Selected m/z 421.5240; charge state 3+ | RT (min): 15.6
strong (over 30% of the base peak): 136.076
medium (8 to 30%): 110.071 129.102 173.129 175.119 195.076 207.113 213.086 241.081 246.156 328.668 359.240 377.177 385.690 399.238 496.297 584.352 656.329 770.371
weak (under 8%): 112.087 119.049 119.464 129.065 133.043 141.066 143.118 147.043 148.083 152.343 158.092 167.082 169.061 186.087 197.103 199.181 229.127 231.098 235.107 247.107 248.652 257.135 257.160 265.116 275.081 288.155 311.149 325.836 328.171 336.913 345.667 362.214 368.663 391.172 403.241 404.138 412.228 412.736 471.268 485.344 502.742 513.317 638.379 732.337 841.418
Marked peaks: 175.12 is y1 +R, 246.16 is y2 +A, 359.24 is y3 +L, 496.30 is y4 +H, 248.65 is y4 2+, 656.33 is y5 +C[Carbamidomethyl], 328.67 is y5 2+, 770.37 is y6 +N, 385.69 is y6 2+, 502.74 is y8 2+ +YA, 158.09 is y1-NH3, 229.13 is y2-NH3, 377.18 is y6-NH3 2+, 241.08 is b2-H2O, 231.10 is a2, 186.09 is int. AN, 207.11 is int. YA-CO, 235.11 is int. YA, 275.08 is int. NC[Carbamidomethyl], 110.07 is imm H, 112.09 is imm R-NH3, 133.04 is imm C(cam), 136.08 is imm Y
Matches: {"EEYANC[Carbamidomethyl]HLAR": "confident"}
Elemental formula: C52H79N17O18S
Calculated mass: 1261.5510 Da
Mass error: -0.6 ppm
Matched intensity: 65%
Precursor neutral mass: 1261.550 Da

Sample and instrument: Derived from Homo sapiens. Sample conditions: material: urine; clinical group: healthy; extract: protein fraction (ultrafiltration retentate, digested); fraction: fraction 6; method: LC-MS/MS, Q Exactive. Peptides were fragmented with HCD.